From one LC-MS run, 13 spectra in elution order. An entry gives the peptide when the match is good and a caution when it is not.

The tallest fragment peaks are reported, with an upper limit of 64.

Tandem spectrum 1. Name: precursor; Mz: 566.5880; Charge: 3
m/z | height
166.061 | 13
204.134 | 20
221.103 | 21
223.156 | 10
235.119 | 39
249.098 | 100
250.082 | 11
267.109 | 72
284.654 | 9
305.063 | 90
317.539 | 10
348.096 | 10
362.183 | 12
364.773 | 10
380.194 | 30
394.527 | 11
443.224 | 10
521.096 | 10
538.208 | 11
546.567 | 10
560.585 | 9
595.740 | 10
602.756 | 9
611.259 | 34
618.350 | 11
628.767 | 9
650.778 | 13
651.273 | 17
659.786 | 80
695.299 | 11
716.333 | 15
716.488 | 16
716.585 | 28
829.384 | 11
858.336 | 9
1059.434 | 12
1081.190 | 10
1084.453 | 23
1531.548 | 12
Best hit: EHIPHTEQQDQEGK, carrying a sodium ion in place of a proton (+21.982 Da) at an undetermined site 0.40
Observed mass: 1696.742 Da
Fragment matches: 249.098 [b2-H2O], 659.786 [y11 2+], 267.109 [b2], 235.119 [PH internal], 611.259 [y10 2+], 380.194 [b3], 1084.453 [y9], 204.134 [y2], 651.273 [y11-NH3 2+], 716.333 [y12 2+], 650.778 [y11-H2O 2+], 362.183 [b3-H2O], 443.224 [y4-H2O], 560.585 [precursor-H2O 3+]

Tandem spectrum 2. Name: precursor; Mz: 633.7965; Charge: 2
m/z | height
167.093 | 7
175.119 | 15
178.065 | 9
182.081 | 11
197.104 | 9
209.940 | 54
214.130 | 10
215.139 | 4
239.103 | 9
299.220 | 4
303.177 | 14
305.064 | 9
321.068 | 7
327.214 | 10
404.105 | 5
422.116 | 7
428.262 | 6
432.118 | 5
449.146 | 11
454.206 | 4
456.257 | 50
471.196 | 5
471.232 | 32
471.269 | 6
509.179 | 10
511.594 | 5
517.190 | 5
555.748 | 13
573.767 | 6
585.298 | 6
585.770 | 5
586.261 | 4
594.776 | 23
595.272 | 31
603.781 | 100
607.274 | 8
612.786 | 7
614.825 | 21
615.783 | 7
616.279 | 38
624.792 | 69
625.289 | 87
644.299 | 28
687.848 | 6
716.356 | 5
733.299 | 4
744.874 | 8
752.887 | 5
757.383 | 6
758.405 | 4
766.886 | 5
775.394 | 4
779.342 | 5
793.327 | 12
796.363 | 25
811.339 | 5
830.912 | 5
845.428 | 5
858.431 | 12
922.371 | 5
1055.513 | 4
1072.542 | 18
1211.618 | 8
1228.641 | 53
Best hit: GRLEEVGNQAR + a calcium ion in place of two protons (+37.947 Da) (site open) 0.90
Protein's organism: Mus musculus
Observed mass: 1265.578 Da
Fragment matches: 625.289 [precursor-NH3 2+], 624.792 [precursor-H2O 2+], 456.257 [b4], 471.232 [y4-NH3], 175.119 [y1], 793.327 [y7-H2O], 327.214 [b3], 214.130 [b2], 197.104 [b2-NH3], 428.262 [a4], 811.339 [y7], 779.342 [b7], 922.371 [y8-H2O], 299.220 [a3]

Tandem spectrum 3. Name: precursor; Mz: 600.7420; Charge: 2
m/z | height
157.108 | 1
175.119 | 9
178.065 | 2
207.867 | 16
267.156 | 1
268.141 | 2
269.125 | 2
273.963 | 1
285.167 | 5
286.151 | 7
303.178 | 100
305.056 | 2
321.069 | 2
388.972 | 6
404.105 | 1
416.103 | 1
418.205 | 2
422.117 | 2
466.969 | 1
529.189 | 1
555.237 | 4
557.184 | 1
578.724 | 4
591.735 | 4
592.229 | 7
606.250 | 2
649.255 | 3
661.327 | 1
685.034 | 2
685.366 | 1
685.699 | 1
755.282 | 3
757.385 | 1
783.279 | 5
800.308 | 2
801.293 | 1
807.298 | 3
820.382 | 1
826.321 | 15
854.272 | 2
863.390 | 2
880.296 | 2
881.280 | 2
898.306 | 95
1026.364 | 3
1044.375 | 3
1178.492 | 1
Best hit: C(cam)C(cam)TLPEDQR plus a sodium ion in place of a proton (+21.982 Da), site not determined 0.90
Protein's organism: Mus musculus
Observed mass: 1199.469 Da
Fragment matches: 303.178 [y2], 898.306 [b7], 175.119 [y1], 592.229 [precursor-NH3 2+], 286.151 [y2-NH3], 783.279 [b6], 285.167 [y2-H2O], 591.735 [precursor-H2O 2+], 649.255 [y5-NH3], 1026.364 [b8], 755.282 [a6], 418.205 [y3], 863.390 [y7-NH3], 422.117 [b3], 880.296 [b7-H2O], 321.069 [b2], 157.108 [y1-H2O], 404.105 [b3-H2O]

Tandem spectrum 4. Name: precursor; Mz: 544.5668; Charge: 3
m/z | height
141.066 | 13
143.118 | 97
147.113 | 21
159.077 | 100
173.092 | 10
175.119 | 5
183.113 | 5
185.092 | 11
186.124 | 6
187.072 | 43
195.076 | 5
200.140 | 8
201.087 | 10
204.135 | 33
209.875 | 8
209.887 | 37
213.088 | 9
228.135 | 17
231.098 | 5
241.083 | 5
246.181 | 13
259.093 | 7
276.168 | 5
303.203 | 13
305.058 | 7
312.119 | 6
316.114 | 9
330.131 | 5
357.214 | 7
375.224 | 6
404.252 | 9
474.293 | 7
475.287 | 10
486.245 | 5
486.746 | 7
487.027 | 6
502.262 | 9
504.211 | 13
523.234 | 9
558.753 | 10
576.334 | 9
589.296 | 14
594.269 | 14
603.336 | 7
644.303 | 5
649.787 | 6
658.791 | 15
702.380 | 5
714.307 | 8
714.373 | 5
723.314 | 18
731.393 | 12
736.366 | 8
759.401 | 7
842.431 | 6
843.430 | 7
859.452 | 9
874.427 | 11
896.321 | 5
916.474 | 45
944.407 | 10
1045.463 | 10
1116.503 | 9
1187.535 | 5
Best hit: DAEEAATGEC(cam)TATVGK and a sodium ion in place of a proton (+21.982 Da), position not fixed by the fragments 0.90
Protein's organism: Mus musculus
Observed mass: 1630.679 Da
Fragment matches: 159.077 [a2], 187.072 [b2], 204.135 [y2], 147.113 [y1], 723.314 [y14 2+], 658.791 [y13 2+], 594.269 [y12 2+], 303.203 [y3], 201.087 [AE internal], 173.092 [AT internal], 558.753 [y11 2+], 475.287 [y5], 1045.463 [y10], 944.407 [y9], 523.234 [y10 2+], 404.252 [y4], 576.334 [y6], 316.114 [b3], 1116.503 [y11], 714.307 [y14-H2O 2+], 736.366 [y7], 259.093 [EE internal], 186.124 [y2-H2O], 649.787 [y13-H2O 2+], 312.119 [AEE-H2O internal], 330.131 [AEE internal], 896.321 [b9], 241.083 [EE-H2O internal], 1187.535 [y12], 231.098 [EE-CO internal]

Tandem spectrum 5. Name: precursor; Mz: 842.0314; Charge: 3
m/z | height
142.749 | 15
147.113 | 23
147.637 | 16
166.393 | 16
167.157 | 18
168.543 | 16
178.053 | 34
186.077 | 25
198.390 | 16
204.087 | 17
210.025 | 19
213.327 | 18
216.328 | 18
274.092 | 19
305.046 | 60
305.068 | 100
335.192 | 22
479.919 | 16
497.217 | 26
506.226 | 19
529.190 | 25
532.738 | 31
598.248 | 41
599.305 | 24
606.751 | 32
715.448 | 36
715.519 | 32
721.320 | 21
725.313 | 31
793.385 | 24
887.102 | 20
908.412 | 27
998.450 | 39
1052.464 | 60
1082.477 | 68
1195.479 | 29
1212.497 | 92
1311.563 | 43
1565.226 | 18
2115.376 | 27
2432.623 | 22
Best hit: C(pyrocam)KPC(cam)PVAQSAMVC(cam)GSDGHTYTSK 0.70
Observed mass: 2523.072 Da
Fragment matches: 1212.497 [y11], 1082.477 [b10], 1052.464 [y10], 1311.563 [y12], 998.450 [y19 2+], 606.751 [y11 2+], 532.738 [b10-H2O 2+], 725.313 [b6], 1195.479 [y11-NH3], 908.412 [y8], 497.217 [b9-H2O 2+], 529.190 [b4], 793.385 [y7], 599.305 [y5], 147.113 [y1], 335.192 [y3], 506.226 [b9 2+]

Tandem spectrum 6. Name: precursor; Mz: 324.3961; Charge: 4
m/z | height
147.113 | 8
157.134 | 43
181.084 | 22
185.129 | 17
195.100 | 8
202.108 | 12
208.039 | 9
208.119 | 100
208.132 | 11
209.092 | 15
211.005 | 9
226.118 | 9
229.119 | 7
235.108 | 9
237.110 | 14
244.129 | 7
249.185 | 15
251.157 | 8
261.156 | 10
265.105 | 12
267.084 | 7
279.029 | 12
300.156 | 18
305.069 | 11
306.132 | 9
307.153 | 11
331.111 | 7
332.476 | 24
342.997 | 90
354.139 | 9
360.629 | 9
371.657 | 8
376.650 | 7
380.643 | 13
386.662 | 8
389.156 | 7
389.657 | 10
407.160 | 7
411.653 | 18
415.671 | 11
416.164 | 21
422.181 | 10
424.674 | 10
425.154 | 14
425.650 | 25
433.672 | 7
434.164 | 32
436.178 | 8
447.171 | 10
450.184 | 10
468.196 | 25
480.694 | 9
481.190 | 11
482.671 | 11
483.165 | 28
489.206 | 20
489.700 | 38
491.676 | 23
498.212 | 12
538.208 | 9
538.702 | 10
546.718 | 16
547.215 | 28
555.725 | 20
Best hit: ALDFAVSEYNK with a calcium ion in place of two protons (+37.947 Da) (unlocalised) 0.90
Protein's organism: Mus musculus
Observed mass: 1293.555 Da
Fragment matches: 157.134 [a2], 489.700 [y8-NH3 2+], 547.215 [y9-NH3 2+], 416.164 [y7-NH3 2+], 489.206 [y8-H2O 2+], 555.725 [y9 2+], 300.156 [b3], 185.129 [b2], 546.718 [y9-H2O 2+], 380.643 [y6-NH3 2+], 498.212 [y8 2+], 415.671 [y7-H2O 2+], 424.674 [y7 2+], 261.156 [y2], 147.113 [y1], 244.129 [y2-NH3], 389.156 [y6 2+], 331.111 [y5-NH3 2+]

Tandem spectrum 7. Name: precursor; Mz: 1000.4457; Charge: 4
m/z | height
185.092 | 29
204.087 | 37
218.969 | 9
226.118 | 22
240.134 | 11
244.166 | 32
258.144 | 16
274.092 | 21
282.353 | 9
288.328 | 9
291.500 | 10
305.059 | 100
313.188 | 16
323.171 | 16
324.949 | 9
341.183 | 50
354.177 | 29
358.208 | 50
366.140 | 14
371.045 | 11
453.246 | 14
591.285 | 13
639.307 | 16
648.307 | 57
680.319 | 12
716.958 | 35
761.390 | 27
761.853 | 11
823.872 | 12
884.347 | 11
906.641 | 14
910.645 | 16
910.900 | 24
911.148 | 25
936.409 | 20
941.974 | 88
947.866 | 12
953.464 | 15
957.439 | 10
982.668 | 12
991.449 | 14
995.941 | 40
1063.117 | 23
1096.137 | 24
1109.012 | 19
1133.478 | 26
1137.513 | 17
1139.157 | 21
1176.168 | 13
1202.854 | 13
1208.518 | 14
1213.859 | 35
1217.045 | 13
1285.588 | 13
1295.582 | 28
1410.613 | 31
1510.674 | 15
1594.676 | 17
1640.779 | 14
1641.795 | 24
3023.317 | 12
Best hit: VGTTPQQVADSDDDHSEGGLVEN(deam)HVDGTMNMLGGGSSAGR 0.65; VGTTPQQVADSDDDHSEGGLVENHVDGTMNMLGGGSSAGR picked at isotope +1 0.15
A deamidated peptide is hard to tell from a heavier isotope of the unmodified one.
Observed mass: 3997.754 Da
Fragment matches for the first candidate: 648.307 [y8], 341.183 [b4-H2O], 995.941 [precursor-H2O 4+], 1410.613 [y15], 354.177 [PQQ internal], 1295.582 [y14], 761.390 [y9], 1139.157 [y34 3+], 1109.012 [y23 2+], 1594.676 [y32 2+], 1137.513 [y12], 639.307 [PQQVAD internal], 258.144 [b3], 1208.518 [y25-NH3 2+], 453.246 [PQQV internal], 1285.588 [y26 2+], 591.285 [y7], 1217.045 [y25 2+], 823.872 [y17 2+], 240.134 [b3-H2O]

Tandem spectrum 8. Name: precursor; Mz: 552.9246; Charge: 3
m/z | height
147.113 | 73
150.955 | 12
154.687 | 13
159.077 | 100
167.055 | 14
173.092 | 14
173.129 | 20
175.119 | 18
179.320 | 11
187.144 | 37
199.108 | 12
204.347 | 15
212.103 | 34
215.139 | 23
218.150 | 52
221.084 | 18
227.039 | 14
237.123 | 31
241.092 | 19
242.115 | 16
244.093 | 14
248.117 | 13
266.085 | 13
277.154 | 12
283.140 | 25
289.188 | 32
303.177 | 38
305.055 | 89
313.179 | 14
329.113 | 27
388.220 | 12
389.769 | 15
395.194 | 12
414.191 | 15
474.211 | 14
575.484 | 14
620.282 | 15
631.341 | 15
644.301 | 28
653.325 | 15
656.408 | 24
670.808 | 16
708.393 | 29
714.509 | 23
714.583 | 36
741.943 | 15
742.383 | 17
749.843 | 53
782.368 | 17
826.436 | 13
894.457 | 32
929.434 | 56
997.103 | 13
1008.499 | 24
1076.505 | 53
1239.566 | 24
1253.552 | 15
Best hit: SASATYFFEDQVAAK with a sodium ion in place of a proton (+21.982 Da); the site is not settled 0.90
Protein's organism: Mus musculus
Observed mass: 1655.752 Da
Fragment matches: 159.077 [b2], 147.113 [y1], 929.434 [y8], 749.843 [y13 2+], 1076.505 [y9], 218.150 [y2], 289.188 [y3], 1239.566 [y10], 782.368 [y7], 670.808 [y11 2+], 620.282 [y10 2+], 631.341 [y6]

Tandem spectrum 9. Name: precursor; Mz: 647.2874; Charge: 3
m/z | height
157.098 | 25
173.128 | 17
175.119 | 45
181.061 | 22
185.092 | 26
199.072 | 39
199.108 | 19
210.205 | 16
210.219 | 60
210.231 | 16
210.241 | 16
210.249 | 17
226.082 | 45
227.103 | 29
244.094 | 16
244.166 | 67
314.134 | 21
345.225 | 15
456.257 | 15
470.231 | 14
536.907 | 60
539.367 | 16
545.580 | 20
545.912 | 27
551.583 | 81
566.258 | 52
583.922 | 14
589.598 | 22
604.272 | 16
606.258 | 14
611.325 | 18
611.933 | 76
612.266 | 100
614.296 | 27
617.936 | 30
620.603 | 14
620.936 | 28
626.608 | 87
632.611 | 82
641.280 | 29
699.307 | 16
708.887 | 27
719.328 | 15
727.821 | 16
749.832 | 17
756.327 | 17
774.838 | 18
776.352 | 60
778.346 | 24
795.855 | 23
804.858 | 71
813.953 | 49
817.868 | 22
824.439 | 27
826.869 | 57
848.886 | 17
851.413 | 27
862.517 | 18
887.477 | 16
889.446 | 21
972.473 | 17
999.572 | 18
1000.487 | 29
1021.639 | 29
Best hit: no confident match
Observed mass: 1938.840 Da

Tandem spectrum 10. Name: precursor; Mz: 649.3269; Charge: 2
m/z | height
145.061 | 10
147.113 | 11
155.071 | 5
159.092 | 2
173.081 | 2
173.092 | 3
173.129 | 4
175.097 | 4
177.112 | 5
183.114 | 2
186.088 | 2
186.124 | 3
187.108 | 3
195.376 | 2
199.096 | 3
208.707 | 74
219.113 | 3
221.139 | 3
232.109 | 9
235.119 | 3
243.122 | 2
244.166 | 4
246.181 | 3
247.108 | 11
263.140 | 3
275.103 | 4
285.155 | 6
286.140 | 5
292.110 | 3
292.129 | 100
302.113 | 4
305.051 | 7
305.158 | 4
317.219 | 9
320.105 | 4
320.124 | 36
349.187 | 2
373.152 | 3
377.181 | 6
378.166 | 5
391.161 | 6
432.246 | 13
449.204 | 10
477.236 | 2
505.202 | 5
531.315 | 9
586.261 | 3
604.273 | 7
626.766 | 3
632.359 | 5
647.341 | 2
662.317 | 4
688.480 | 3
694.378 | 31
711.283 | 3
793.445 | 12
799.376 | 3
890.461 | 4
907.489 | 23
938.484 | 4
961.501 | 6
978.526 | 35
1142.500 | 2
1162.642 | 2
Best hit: (cam)-DFANVYVDAVK 0.55; D(cam)FANVYVDAVK 0.15
Too few site-determining ions to place the modification firmly.
Observed mass: 1296.639 Da
Fragment matches for the first candidate: 292.129 [a2], 320.124 [b2], 978.526 [y9], 694.378 [y6], 907.489 [y8], 432.246 [y4], 793.445 [y7], 147.113 [y1], 145.061 [a1], 449.204 [YVDA internal], 317.219 [y3], 531.315 [y5], 604.273 [b5], 391.161 [b3], 285.155 [ANV internal], 961.501 [y9-NH3], 377.181 [NVY internal], 378.166 [YVD internal], 505.202 [b4], 286.140 [VDA internal], 890.461 [y8-NH3], 302.113 [b2-H2O], 246.181 [y2], 373.152 [b3-H2O], 586.261 [b5-H2O], 263.140 [VY internal], 219.113 [FA internal], 477.236 [VYVD internal], 186.088 [AN internal]

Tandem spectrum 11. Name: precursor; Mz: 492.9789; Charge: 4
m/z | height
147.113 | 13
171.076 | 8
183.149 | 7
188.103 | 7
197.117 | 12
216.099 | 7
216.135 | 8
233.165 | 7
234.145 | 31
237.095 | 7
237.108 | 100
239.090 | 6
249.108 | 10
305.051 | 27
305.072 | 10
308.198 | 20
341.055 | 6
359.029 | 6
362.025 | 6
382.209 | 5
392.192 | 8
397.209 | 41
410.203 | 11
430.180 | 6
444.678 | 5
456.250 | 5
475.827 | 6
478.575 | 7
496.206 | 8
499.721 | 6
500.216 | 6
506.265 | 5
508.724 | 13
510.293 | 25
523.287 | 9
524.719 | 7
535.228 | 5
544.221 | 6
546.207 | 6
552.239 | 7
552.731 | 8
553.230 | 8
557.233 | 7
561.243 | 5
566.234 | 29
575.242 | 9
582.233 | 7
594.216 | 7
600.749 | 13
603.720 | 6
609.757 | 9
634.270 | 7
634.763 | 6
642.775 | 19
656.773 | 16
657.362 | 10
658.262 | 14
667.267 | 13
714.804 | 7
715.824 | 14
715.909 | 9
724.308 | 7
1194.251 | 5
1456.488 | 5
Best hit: NTPPILDSDGTYFLYSK with a calcium ion in place of two protons (+37.947 Da); the site is not settled 0.90
Observed mass: 1967.886 Da
Fragment matches: 397.209 [y3], 234.145 [y2], 566.234 [y9 2+], 510.293 [y4], 308.198 [PPI internal], 658.262 [y11-H2O 2+], 147.113 [y1], 600.749 [y10-H2O 2+], 667.267 [y11 2+], 410.203 [b4], 657.362 [y5], 609.757 [y10 2+], 523.287 [b5], 216.135 [y2-H2O], 392.192 [b4-H2O], 557.233 [y9-H2O 2+], 216.099 [b2], 714.804 [y12-H2O 2+], 188.103 [a2], 382.209 [a4], 506.265 [b5-NH3]

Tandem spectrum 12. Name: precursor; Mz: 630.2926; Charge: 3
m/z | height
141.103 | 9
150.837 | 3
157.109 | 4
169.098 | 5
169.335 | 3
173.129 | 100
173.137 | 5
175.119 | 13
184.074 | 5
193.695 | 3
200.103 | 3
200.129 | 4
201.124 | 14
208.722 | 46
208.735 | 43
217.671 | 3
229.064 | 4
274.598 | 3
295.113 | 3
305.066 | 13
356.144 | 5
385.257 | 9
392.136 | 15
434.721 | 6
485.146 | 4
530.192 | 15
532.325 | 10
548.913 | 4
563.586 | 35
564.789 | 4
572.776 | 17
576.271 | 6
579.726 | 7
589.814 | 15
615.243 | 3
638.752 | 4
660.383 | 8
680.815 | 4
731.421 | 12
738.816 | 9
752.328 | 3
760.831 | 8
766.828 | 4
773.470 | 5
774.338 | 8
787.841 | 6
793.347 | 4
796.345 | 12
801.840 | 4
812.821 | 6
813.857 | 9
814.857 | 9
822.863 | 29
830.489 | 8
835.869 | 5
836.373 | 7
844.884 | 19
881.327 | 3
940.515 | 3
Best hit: SIPAC(cam)TDFEVAQFPLR + a calcium ion in place of two protons (+37.947 Da) (site open) 0.90
Protein's organism: Mus musculus
Observed mass: 1887.856 Da
Fragment matches: 173.129 [a2], 563.586 [y14 3+], 844.884 [y14 2+], 572.776 [y9 2+], 201.124 [b2], 175.119 [y1], 731.421 [y6], 796.345 [y13 2+], 532.325 [y4], 385.257 [y3], 141.103 [PA-CO internal], 830.489 [y7], 760.831 [y12 2+], 660.383 [y5], 836.373 [y14-H2O 2+ 13C], 787.841 [y13-NH3 2+], 169.098 [PA internal], 835.869 [y14-H2O 2+], 157.109 [y1-H2O], 680.815 [y11 2+], 200.103 [AQ internal]

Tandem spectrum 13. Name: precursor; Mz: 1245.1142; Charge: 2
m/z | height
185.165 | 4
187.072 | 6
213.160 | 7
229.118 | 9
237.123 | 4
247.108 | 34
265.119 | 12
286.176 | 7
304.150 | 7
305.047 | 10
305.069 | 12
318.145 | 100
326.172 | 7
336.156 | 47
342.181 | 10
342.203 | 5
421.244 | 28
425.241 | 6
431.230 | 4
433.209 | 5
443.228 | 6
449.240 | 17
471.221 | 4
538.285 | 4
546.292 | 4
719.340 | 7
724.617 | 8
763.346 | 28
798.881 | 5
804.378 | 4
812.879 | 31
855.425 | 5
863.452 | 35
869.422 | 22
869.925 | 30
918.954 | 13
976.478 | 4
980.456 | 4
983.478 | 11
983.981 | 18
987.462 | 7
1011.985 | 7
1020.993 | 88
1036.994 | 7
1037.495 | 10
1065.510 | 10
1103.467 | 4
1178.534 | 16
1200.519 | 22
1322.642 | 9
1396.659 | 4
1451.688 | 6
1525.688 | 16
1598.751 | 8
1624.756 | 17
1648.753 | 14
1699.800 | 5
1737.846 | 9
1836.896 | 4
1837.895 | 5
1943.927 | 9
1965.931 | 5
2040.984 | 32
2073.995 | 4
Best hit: YTALPPFTFESGISDPVEVIVEG, carrying a sodium ion in place of a proton (+21.982 Da) at an undetermined site 0.90
Protein's organism: Mus musculus
Observed mass: 2488.214 Da
Fragment matches: 318.145 [b3-H2O], 336.156 [b3], 863.452 [y8], 247.108 [b2-H2O], 2040.984 [y19], 421.244 [a4], 449.240 [b4], 265.119 [b2], 342.181 [PPF internal], 1065.510 [y10], 1943.927 [y18], 1322.642 [y13], 1598.751 [y15], 286.176 [TAL internal], 304.150 [y3], 719.340 [PPFTFE internal], 187.072 [y2-H2O], 443.228 [PPFT internal], 1451.688 [y14], 342.203 [IVE internal], 1699.800 [y16], 237.123 [a2], 546.292 [b5], 431.230 [b4-H2O]

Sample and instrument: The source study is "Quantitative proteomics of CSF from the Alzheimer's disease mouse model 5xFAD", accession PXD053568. The sample material stems from Mus musculus. Digested with trypsin. The spectra come from Q Exactive HF, and fragmentation was by HCD.